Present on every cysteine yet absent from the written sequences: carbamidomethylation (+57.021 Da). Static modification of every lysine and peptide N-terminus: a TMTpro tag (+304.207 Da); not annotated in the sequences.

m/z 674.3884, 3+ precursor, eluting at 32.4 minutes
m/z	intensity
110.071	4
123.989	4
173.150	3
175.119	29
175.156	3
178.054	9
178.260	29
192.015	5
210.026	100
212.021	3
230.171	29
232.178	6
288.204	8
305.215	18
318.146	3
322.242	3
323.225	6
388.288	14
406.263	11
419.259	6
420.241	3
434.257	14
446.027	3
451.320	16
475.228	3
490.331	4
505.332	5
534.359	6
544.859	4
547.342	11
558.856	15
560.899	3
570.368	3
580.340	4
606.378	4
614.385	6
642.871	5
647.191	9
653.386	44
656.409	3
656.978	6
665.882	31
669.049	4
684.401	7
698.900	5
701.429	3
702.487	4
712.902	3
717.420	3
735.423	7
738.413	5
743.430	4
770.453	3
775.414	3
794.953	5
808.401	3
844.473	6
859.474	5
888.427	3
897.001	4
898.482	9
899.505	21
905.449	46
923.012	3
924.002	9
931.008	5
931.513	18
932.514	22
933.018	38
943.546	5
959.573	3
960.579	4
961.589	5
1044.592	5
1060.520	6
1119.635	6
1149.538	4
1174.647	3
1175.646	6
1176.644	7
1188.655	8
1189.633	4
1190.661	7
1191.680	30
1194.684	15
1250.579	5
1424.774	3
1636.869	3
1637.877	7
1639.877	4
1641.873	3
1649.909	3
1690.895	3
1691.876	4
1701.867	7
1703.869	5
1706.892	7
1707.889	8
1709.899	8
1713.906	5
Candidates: {"EIHKPGYLANDR": "secure"}
Modifications: only the fixed ones
Elemental formula: C78[13C]14H147N21[15N]4O25
Calculated monoisotopic mass: 2020.1351 Da
Bond coverage: 8 of 11
From protein: Radixin (Rdx, P26043)
Location: 140-151
Precursor neutral mass: 2020.143 Da
Residues the ladder does not order: G6-Y7, A9-D11
Labelled peaks: {"905.449": "y8", "175.119": "y1", "305.215": "intact tag", "558.856": "b4 2+", "434.257": "b1", "547.342": "b2", "406.263": "a1", "684.401": "b3", "110.071": "H immonium", "888.427": "y8-NH3", "475.228": "y4", "656.409": "a3", "808.401": "y7", "717.420": "b7 2+"}

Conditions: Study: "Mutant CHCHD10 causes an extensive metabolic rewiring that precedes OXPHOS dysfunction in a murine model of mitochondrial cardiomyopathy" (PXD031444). Organism(s): Mus musculus. The sample: material: heart. Digestion of the proteins employed trypsin. Instrument: Orbitrap Fusion Lumos (fragmentation by HCD).